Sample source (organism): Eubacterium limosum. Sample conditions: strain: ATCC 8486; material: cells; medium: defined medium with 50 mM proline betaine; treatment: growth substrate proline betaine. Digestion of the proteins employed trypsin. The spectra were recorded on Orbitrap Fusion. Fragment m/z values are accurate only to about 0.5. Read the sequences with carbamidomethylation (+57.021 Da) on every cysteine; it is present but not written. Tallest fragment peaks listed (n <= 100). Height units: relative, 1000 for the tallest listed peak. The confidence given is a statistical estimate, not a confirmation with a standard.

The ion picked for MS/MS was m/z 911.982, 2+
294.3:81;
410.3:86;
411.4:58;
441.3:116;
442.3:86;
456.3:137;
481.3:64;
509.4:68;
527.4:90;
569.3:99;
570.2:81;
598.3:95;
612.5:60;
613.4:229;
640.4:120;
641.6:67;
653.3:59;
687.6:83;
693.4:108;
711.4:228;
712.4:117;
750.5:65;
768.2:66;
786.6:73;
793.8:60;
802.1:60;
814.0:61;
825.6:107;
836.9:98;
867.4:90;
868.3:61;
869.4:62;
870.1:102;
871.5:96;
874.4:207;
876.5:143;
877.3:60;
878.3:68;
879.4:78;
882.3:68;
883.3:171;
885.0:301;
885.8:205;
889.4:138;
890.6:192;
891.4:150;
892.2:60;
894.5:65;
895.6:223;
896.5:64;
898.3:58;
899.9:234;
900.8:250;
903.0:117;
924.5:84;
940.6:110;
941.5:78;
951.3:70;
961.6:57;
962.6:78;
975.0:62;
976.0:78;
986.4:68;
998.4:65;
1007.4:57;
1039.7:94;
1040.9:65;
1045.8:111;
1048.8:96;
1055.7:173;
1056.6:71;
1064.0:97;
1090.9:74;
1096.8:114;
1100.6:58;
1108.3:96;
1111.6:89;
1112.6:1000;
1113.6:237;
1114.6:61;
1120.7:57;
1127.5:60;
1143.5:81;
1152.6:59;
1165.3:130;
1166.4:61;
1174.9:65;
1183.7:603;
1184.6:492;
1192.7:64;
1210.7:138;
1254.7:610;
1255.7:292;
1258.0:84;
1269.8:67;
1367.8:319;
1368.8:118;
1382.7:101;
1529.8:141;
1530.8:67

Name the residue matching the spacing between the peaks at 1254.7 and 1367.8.
The gap is 113.1, which matches leucine or isoleucine (L/I), residue mass 113.1.

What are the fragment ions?
294.3 [y2+ +FK], 441.3 [y3+ +F], 613.4 [y5+ +TA], 712.4 [y6+ +V], 825.6 [y7+ +L], 940.6 [y8+ +D], 1055.7 [y9+ +D], 1112.6 [y10+ +G], 1183.7 [y11+ +A], 1254.7 [y12+ +A], 1367.8 [y13+ +L], 456.3 [b5+], 569.3 [b6+ +L], 640.4 [b7+ +A], 711.4 [b8+ +A], 998.4 [b11+ +GDD], 1111.6 [b12+ +L], 1210.7 [b13+ +V], 1382.7 [b15+ +TA], 1529.8 [b16+ +F], 693.4 [b8-H2O+], 750.5 [b9-H2O+], 1192.7 [b13-H2O+], 612.5 [a7+], 903.0 [parent-H2O++], 941.5 [y8+ M+1], 1056.6 [y9+ M+1], 1113.6 [y10+ M+1], 1184.6 [y11+ M+1], 1255.7 [y12+ M+1], 1368.8 [y13+ M+1], 1530.8 [b16+ M+1]

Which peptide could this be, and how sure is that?
IGGDILAAGDDLVTAFFK (firm)

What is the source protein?
Uncharacterized protein (PTZ04_10805, A0ABT5UP76), residues 583 to 600 (other genes whose proteins hold it: 2).

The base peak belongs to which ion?
The peak at m/z 1112.6 is the ion y10+, which here means the last 10 residues (GDDLVTAFFK), charge 1+.

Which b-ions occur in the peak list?
b5, b6, b7, b8, b11, b12, b13, b15 and b16.

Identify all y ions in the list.
y2, y3, y5, y6, y7, y8, y9, y10, y11, y12 and y13.